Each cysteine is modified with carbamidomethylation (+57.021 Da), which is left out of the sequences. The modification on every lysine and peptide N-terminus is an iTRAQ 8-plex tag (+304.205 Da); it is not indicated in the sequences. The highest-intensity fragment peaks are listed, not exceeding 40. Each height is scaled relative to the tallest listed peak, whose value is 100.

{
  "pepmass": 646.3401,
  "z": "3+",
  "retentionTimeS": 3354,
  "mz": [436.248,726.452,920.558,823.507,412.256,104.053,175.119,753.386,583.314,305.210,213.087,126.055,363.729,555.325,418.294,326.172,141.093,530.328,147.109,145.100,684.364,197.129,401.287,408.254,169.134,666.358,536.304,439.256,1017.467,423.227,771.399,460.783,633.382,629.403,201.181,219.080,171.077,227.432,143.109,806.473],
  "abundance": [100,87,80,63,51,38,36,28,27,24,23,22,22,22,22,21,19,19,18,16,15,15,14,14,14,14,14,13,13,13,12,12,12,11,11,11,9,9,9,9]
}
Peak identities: 175.119 is y1; 401.287 is y3; 530.328 is y4; 629.403 is y5; 726.452 is y6; 363.729 is y6^2; 823.507 is y7; 412.256 is y7^2; 920.558 is y8; 460.783 is y8^2; 436.248 is b1; 583.314 is b2; 684.364 is b3; 771.399 is b4; 1017.467 is b6; 806.473 is y7-NH3; 666.358 is b3-H2O; 753.386 is b4-H2O; 408.254 is a1; 555.325 is a2; 169.134 is int. PV-CO; 197.129 is int. PV; 213.087 is int. DP; 219.080 is int. SM; 326.172 is int. PVE; 423.227 is int. PPVE; 439.256 is int. PVEL; 104.053 is Imm-M
Match: MFTSMDPPPVELIR
Probability correct: 99%
Mods: only the fixed ones; Theoretical neutral mass: 1936.0105 Da; Intensity explained: 81%; Bond coverage: 11 of 13; Protein match: Negative elongation factor complex member C/D (NELFCD, A0A452FK38); Species: Capra hircus; Measured neutral mass: 1935.998 Da

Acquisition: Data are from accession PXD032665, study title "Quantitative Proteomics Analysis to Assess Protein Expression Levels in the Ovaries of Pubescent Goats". This one is from Capra hircus. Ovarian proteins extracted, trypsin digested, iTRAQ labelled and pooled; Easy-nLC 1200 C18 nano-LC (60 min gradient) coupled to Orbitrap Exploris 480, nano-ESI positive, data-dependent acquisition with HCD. Sample details: strain: Anhui white goat; material: ovary; itraq mix: prepubertal and pubertal ovaries. Proteolysis: trypsin.